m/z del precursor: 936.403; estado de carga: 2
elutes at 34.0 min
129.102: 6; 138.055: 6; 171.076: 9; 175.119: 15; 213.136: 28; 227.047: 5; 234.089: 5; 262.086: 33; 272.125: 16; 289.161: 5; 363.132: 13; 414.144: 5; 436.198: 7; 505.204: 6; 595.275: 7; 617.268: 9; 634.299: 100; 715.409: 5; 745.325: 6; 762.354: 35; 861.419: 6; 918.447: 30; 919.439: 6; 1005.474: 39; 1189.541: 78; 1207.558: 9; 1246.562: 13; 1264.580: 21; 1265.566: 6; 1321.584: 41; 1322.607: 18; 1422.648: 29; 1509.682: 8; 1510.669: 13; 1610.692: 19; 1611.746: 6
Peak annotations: {"y1 +R": 175.119, "y3 +C(+57.02)T": 436.198, "y5 +PT": 634.299, "y6 +Q": 762.354, "y7 +V": 861.419, "y8 +G": 918.447, "y9 +S": 1005.474, "y10 +W(+15.99)": 1207.558, "y11 +G": 1264.580, "y12 +G": 1321.584, "y13 +T": 1422.648, "y14 +S": 1509.682, "y15 +T": 1610.692, "b2 +TC(+57.02)": 262.086, "b3 +T": 363.132, "y5-NH3": 617.268, "y6-NH3": 745.325, "y10-H2O": 1189.541, "y10-H2O(2+)": 595.275, "y11-H2O": 1246.562, "a2": 234.089}
Best match: TC(+57.02)TSTGGW(+15.99)SGVQPTC(+57.02)TR (high, 90%)
Modifications: carbamidomethylation on C2, oxidation on W8 and carbamidomethylation on C15
Formula: C74H118N24O29S2
Calculated mass: 1870.7938 Da
Matched intensity: 79%
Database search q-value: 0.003
Protein: Sushi domain-containing protein (DPMN_100300, A0A9D4LH93)
Protein's organism: Dreissena polymorpha
Residues the ladder does not order: T1-C2, P13-T14, C15-T16

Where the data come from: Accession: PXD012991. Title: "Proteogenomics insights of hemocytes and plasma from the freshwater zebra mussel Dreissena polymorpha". Origin (species): Dreissena polymorpha. Proteolysis was carried out with trypsin. The mass spectrometer was Q Exactive.